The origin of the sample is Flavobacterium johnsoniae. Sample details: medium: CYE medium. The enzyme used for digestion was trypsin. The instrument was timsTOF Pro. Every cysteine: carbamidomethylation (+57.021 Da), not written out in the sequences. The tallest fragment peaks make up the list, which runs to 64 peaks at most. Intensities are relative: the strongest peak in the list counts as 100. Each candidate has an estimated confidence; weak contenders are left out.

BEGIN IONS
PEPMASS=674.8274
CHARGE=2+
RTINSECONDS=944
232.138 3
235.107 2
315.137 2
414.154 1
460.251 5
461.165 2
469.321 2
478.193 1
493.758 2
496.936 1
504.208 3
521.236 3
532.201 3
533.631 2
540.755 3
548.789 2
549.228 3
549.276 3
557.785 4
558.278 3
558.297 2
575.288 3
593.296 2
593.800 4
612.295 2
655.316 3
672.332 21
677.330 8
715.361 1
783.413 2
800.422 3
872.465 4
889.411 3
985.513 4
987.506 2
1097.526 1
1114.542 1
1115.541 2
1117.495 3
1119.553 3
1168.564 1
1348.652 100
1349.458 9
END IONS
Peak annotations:
- y2, 232.138
- y4, 460.251
- y5, 575.288
- y6, 672.332
- y7, 800.422
- y9, 985.513
- y10, 1114.542
- y10++, 557.785
- y11++, 593.296
- b2, 235.107
- b4, 478.193
- b5, 549.228
- b6, 677.330
- b8, 889.411
- b10, 1117.495
- y6-NH3, 655.316
- y7-NH3, 783.413
- y10-NH3, 1097.526
- y10-NH3++, 549.276
- y11-NH3, 1168.564
- b4-NH3, 461.165
- b5-NH3, 532.201
- a5, 521.236
- precursor, 1348.652
- y10 M+1, 1115.541
Peptide matches: {"YAENAKPDLDGR": "99%"}
Chemical formula: C57H89N17O21 | Theoretical neutral mass: 1347.6419 Da | Precursor mass error: -1.2 ppm | Share of listed intensity explained: 80% | Cleavages seen: 9 of 11